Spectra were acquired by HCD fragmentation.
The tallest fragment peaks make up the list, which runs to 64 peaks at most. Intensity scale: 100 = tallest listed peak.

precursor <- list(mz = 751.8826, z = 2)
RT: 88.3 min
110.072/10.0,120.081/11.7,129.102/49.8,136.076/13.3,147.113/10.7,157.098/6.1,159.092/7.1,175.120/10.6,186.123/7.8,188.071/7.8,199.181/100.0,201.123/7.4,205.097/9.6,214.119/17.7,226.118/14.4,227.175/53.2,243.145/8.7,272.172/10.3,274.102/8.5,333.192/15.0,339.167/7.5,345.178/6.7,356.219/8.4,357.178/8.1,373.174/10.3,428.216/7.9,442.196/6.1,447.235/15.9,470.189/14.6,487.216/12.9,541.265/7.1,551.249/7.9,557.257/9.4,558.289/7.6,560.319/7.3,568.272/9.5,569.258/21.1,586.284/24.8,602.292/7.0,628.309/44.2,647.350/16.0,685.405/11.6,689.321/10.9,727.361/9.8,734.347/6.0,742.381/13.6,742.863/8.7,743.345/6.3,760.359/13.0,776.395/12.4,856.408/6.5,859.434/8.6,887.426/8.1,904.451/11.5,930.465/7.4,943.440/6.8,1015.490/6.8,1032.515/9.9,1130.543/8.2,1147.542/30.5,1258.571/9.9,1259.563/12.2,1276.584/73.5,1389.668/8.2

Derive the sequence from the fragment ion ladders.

Precursor record: m/z 751.8826 | charge 2+ | neutral mass 1501.751 Da.

From a start of water plus a proton (19.018), the y ions read from the C-terminal end:
y1 205.097: +186.079 = W
y2 333.192: +128.095 = K
y3 447.235: +114.043 = N
y4 560.319: +113.084 = L/I
y5 647.350: +87.031 = S
y6 776.395: +129.045 = E
y7 904.451: +128.056 = Q
y8 1032.515: +128.064 = Q
y9 1147.542: +115.027 = D
y10 1276.584: +129.042 = E
y11 1389.668: +113.084 = L/I
Last y ion to MH+: 113.09 = L/I

b series, N-terminal end first, starting from the mass of a proton (1.007):
b2 227.175: +226.168 = perhaps L/I + L/I
b3 356.219: +129.044 = E
b(n) 727.361: +371.142 = a stretch that the mass alone does not identify
b(n) 856.408: +129.047 = E
b(n) 943.440: +87.032 = S

The peptide in the match is IIEDQQESLNKW, at 1501.741 Da by calculation. The steps do not tell L from I, so the letters chosen there are not shown by the ladders.

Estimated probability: 0.99
Fragment annotation:
ion	m/z
y1+	205.097
y2+	333.192
y3+	447.235
y4+	560.319
y5+	647.350
y6+	776.395
y7+	904.451
y8+	1032.515
y9+	1147.542
y10+	1276.584
y11+	1389.668
b2+	227.175
b3+	356.219
b6+	727.361
b7+	856.408
b8+	943.440
y7-NH3+	887.426
y8-NH3+	1015.490
y10-H2O+	1258.571
y10-NH3+	1259.563
a2+	199.181
int(SL)	201.123
int(NK)	243.145
immonium W	159.092